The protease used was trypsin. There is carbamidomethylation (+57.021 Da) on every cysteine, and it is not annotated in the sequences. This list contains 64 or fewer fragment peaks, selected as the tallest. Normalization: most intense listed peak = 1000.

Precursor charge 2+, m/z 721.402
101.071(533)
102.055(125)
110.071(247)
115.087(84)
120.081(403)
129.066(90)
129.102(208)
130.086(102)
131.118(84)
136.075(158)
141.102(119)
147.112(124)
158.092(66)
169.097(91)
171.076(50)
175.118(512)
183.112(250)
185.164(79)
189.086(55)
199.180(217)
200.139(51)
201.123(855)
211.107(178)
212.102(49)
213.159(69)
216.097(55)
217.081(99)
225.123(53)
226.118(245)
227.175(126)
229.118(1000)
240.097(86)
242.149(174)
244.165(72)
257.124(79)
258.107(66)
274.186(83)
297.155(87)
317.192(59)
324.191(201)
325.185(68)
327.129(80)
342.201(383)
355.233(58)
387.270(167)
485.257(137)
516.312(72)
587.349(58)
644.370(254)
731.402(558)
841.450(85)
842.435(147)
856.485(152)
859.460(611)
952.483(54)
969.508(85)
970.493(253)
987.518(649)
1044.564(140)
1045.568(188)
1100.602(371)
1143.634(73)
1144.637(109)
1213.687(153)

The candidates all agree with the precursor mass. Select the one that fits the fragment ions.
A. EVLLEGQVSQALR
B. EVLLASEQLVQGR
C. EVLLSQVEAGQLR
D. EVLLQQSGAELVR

The answer is D, EVLLQQSGAELVR. Series b and y, matched ions: 6 for A, 6 for B, 7 for C and 13 for D.

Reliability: very strong, 99%
Fragment ions: 175.118 y1+ +R; 274.186 y2+ +V; 387.270 y3+ +L; 516.312 y4+ +E; 587.349 y5+ +A; 644.370 y6+ +G; 731.402 y7+ +S; 859.460 y8+ +Q; 987.518 y9+ +Q; 1100.602 y10+ +L; 1213.687 y11+ +L; 229.118 b2+ +EV; 342.201 b3+ +L; 158.092 y1-NH3+; 841.450 y8-H2O+; 842.435 y8-NH3+; 969.508 y9-H2O+; 970.493 y9-NH3+; 485.257 y9-H2O++; 211.107 b2-H2O+; 324.191 b3-H2O+; 102.055 a1+; 201.123 a2+; 129.066 int. GA; 185.164 int. VL-CO; 199.180 int. LL-CO; 213.159 int. VL; 216.097 int. QS; 227.175 int. LL; 240.097 int. GAE-H2O; 242.149 int. LQ; 257.124 int. QQ; 258.107 int. GAE; 355.233 int. LLQ; 101.071 immonium Q